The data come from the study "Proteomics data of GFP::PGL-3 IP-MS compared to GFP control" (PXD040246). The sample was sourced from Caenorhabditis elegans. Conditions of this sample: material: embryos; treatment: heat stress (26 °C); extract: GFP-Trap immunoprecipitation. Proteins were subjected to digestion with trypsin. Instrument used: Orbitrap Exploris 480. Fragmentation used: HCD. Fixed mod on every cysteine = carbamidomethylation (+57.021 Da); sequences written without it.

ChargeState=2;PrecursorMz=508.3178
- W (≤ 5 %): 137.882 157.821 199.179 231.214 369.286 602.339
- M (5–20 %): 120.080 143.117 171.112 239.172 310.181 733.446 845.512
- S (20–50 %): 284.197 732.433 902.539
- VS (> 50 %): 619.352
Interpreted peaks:
ion	m/z
y5	619.352
y5^2	310.181
y6 +L	732.433
y7 +I	845.512
y8 +G	902.539
b2 +IG	171.112
b3 +I	284.197
y5-NH3	602.339
a2	143.117
Imm-F	120.080
Interpretation: IGILPSIFR
P(correct): 99%
Other contenders: -
Formula: C49H82N12O11
Calculated mass: 1014.6226 Da
Precursor mass error: -1.5 ppm
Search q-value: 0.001
Protein: Exocyst complex component 1 (sec-3, Q20678)
Protein positions: 621-629
Organism: Caenorhabditis elegans
Observed mass: 1014.621 Da
Residues the ladder does not order: P5-R9